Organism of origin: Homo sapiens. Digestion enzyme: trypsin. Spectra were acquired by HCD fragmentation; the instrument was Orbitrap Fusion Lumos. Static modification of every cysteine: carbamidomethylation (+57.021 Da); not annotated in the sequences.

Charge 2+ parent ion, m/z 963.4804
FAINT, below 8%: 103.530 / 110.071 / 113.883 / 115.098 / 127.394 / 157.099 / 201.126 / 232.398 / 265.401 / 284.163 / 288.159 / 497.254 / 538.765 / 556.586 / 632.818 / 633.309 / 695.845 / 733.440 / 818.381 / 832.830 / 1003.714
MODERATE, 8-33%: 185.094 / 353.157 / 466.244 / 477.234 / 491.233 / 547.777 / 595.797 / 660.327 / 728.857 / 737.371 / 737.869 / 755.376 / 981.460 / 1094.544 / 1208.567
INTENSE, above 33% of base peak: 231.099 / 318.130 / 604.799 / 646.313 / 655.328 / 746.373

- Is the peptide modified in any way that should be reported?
  None.

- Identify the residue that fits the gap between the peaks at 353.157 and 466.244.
  Taking the difference yields 113.087, in agreement with leucine or isoleucine (L/I), residue mass 113.084.

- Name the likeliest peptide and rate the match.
  TNHIGHTGYLNTVTVSPD
Certainty: firm, 99%

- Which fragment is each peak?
  231.099: y2+ | 318.130: y3+ | 353.157: b3+ | 466.244: b4+ | 660.327: b6+ | 981.460: b9+ | 491.233: b9++ | 1094.544: b10+ | 547.777: b10++ | 604.799: b11++ | 655.328: b12++ | 755.376: b14++ | 538.765: b10-H2O++ | 595.797: b11-H2O++ | 646.313: b12-H2O++ | 695.845: b13-H2O++ | 746.373: b14-H2O++ | 157.099: internal SP-CO | 185.094: internal SP | 201.126: internal TV | 284.163: internal VSP | 288.159: internal TVS | 110.071: imm H